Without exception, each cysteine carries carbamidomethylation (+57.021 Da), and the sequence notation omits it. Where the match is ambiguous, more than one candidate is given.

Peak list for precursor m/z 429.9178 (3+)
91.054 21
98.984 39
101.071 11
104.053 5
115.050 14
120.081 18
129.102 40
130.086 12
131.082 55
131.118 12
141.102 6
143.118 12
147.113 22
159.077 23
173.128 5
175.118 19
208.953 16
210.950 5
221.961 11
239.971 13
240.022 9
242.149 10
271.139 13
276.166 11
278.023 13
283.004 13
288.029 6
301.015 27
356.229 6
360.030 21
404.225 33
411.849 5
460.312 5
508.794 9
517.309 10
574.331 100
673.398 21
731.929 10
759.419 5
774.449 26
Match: SAIK(+114.04)TVGLQTR
Assignment confidence: almost certain, 99%
Explained intensity: 47% | Organism: Mus musculus | Neutral mass: 1286.732 Da | Residues the ladder does not order: S1-A2
Fragment ions:
101.07  imm(Q)
131.08  a2
159.08  b2
175.12  y1
242.15  int. LQ
276.17  y2
356.23  int. IK(+114.04)
404.23  y3
508.79  y8^2
517.31  y4
574.33  y5
673.40  y6
774.45  y7

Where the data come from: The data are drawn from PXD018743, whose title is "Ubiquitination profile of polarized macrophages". Sample: Mus musculus. Cleaved with trypsin. Fragment spectra were generated by HCD and measured on Q Exactive.